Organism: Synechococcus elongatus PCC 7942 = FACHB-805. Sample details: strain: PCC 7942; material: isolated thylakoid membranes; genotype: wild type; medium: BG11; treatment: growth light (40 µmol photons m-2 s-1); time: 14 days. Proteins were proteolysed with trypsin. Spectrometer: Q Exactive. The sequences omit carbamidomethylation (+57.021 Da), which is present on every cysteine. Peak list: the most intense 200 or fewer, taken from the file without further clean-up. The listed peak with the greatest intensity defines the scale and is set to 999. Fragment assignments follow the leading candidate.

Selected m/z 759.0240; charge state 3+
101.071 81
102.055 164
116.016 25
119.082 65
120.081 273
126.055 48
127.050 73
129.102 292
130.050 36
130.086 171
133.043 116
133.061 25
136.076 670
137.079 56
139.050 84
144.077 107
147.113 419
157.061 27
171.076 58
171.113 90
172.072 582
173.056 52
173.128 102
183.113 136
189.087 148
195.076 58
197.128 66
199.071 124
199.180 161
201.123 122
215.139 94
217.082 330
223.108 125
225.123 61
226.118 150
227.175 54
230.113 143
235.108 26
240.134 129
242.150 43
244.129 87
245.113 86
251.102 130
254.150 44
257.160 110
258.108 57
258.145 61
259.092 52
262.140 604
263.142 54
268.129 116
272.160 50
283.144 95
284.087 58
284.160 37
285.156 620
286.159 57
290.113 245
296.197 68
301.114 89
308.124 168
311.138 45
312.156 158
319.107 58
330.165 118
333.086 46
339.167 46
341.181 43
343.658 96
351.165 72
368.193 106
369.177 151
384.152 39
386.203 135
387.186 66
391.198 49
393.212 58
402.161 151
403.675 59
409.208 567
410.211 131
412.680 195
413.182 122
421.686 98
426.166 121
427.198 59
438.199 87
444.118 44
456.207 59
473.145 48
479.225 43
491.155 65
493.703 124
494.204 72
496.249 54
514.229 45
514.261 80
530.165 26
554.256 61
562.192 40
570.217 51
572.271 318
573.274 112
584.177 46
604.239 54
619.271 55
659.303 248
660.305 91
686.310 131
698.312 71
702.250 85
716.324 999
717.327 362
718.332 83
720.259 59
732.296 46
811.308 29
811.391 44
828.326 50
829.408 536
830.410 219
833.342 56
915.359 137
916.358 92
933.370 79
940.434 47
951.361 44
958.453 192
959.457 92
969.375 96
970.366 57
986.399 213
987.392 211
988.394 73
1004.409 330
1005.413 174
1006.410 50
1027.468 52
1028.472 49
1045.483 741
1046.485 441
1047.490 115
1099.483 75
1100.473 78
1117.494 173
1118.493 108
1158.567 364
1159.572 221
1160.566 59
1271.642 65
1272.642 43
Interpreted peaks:
- 147.11: y1
- 262.14: y2
- 409.21: y3
- 572.27: y4
- 659.30: y5
- 716.32: y6
- 829.41: y7
- 958.45: y8
- 1045.48: y9
- 1158.57: y10
- 1271.64: y11
- 172.07: b2
- 285.16: b3
- 386.20: b4
- 514.26: b5
- 686.31: b7
- 933.37: b9
- 1004.41: b10
- 1117.49: b11
- 129.10: y1-H2O
- 130.09: y1-NH3
- 244.13: y2-H2O
- 245.11: y2-NH3
- 391.20: y3-H2O
- 698.31: y6-H2O
- 811.39: y7-H2O
- 940.43: y8-H2O
- 1027.47: y9-H2O
- 268.13: b3-NH3
- 368.19: b4-H2O
- 369.18: b4-NH3
- 496.25: b5-H2O
- 554.26: b6-NH3
- 828.33: b8-H2O
- 915.36: b9-H2O
- 986.40: b10-H2O
- 1099.48: b11-H2O
- 1100.47: b11-NH3
- 144.08: a2
- 257.16: a3
- 171.11: int. GI
- 173.06: int. GD
- 173.13: int. IS-CO
- 183.11: int. IS-H2O
- 189.09: int. SE-CO
- 197.13: int. IT-H2O
- 199.07: int. SE-H2O
- 199.18: int. II-CO
- 201.12: int. IS
- 215.14: int. IT
- 217.08: int. SE
- 223.11: int. SY-CO
- 227.18: int. II
- 230.11: int. TQ
- 240.13: int. LGS-H2O
- 251.10: int. SY
- 254.15: int. GIT-H2O
- 258.15: int. LGS
- 272.16: int. GIT
- 283.14: int. YF-CO
- 290.11: int. GSY-H2O
- 301.11: int. QGD
- 308.12: int. GSY
- 311.14: int. YF
- 312.16: int. ISE-H2O
- 319.11: int. CSA
- 330.17: int. ISE
- 333.09: int. GDC
- 387.19: int. SELG
- 402.16: int. TQGD
- 426.17: int. YFD
- 101.07: immonium Q
- 102.06: immonium E
- 120.08: immonium F
- 133.04: immonium C(cam)
- 136.08: immonium Y
- 137.08: immonium Y isotope
- 263.14: y2 isotope
- 286.16: b3 isotope
- 410.21: y3 isotope
- 573.27: y4 isotope
- 660.31: y5 isotope
- 717.33: y6 isotope
- 718.33: y6 2nd isotope
- 830.41: y7 isotope
- 916.36: b9-H2O isotope
- 959.46: y8 isotope
- 1005.41: b10 isotope
- 1006.41: b10 2nd isotope
- 1028.47: y9-H2O isotope
- 1046.49: y9 isotope
- 1047.49: y9 2nd isotope
- 1118.49: b11 isotope
- 1159.57: y10 isotope
- 1160.57: y10 2nd isotope
- 1272.64: y11 isotope
Hits:
* NGITQGDCSAIISELGSYFDK (0.99)
Molecular formula: C97H151N25O36S
Intensity explained: 83%
Cleavages seen: 17 of 20
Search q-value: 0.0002
Order taken from the database: N1-G2, G6-D7, C8-S9